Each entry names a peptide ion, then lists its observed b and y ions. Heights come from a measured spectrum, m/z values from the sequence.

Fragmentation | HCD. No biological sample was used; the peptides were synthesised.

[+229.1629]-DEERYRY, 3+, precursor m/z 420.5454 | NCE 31
182.081 160 y1
329.177 160 y4++
338.182 200 y2
345.197 759 b1
380.195 160 b4++
393.698 959 y5++
458.220 450 y6++
461.727 60 b5++
474.240 999 b2
501.246 420 y3
539.778 60 b6++
603.282 140 b3

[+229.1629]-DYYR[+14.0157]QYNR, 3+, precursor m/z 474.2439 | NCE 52
175.119 360 y1
289.162 90 y2
345.197 999 b1
421.224 30 b4++
452.225 110 y3
457.236 10 y6++
508.260 230 b2
580.284 100 y4
671.324 50 b3

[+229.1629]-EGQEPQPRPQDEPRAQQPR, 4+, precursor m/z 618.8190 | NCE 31
426.744 999 y7++
491.265 281 y8++
600.647 406 y15+++
673.335 250 b4
734.368 31 b17+++
746.373 406 b11++
810.894 624 b12++

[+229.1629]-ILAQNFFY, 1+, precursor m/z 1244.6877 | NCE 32
329.150 30 y2
343.254 749 b1
456.338 939 b2
527.375 829 b3
655.434 769 b4
769.477 999 b5
902.441 10 y7
916.545 659 b6
1063.614 290 b7

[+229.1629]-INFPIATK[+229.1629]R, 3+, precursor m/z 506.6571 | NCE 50
175.119 360 y1
266.692 10 y2++
343.254 360 b1
457.297 999 b2
457.803 50 y6++
532.377 20 y2
604.366 380 b3
633.424 20 y3
701.418 20 b4
704.462 40 y4
814.502 30 b5
817.546 30 y5
914.598 90 y6
1061.667 10 y7
1175.710 10 y8

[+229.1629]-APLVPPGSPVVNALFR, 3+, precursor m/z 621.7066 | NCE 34
175.119 80 y1
301.207 160 b1
398.260 30 b2
458.274 50 y8++
506.309 20 y4
511.344 430 b3
578.827 140 y11++
610.413 999 b4
620.352 60 y5
627.354 819 y12++
719.420 130 y6
818.488 60 y7
915.541 270 y8
948.572 40 b8
1002.573 50 y9
1059.595 110 y10
1156.647 210 y11
1253.700 50 y12